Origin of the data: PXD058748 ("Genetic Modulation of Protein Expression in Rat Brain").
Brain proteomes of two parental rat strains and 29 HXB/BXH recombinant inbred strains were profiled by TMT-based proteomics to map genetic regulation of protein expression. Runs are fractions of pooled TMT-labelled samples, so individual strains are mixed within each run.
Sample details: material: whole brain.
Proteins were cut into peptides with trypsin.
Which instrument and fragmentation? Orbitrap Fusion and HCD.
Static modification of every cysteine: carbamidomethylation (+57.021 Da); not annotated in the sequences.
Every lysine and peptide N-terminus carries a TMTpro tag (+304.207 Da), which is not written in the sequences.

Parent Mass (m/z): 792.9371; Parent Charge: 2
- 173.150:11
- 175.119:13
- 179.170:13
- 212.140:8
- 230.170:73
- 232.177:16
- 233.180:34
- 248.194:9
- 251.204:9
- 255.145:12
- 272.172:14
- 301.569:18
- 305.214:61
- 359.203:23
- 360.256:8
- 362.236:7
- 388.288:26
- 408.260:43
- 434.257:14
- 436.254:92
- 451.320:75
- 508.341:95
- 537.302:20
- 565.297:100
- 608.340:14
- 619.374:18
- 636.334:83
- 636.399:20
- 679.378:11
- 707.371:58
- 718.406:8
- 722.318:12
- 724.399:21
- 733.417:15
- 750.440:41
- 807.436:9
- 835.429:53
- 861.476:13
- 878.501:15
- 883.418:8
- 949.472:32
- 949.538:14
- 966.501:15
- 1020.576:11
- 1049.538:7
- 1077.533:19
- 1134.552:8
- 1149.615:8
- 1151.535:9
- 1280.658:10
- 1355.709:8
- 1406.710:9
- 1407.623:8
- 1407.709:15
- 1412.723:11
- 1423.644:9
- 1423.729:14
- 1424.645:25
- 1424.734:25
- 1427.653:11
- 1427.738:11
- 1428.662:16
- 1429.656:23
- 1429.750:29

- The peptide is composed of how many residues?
  The peptide has 9 residues.

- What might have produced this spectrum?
  MEAAQNQGK (0.99)

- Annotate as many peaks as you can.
  b2 at 565.297; y2 at 508.341; b1 at 436.254; b3 at 636.334; y1 at 451.320; whole tag at 305.214; b4 at 707.371; b5 at 835.429; a1 at 408.260; y4 at 750.440; b6 at 949.472; a2 at 537.302; y3 at 636.399; b7 at 1077.533; y3-NH3 at 619.374; y5 at 878.501; y4-NH3 at 733.417; y6 at 949.538; a3 at 608.340; y5-NH3 at 861.476; a4 at 679.378; y7 at 1020.576; a5 at 807.436; b8 at 1134.552; y8 at 1149.615; a7 at 1049.538

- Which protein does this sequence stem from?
  Ribosome-binding protein 1 (Rrbp1, F1M853), residues 542 to 550.

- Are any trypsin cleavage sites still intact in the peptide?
  No, none.

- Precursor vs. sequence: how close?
  The calculated m/z equals 792.9366; accordingly, the error equals +0.6 ppm.

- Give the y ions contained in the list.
  y1, y2, y3, y4, y5, y6, y7 and y8.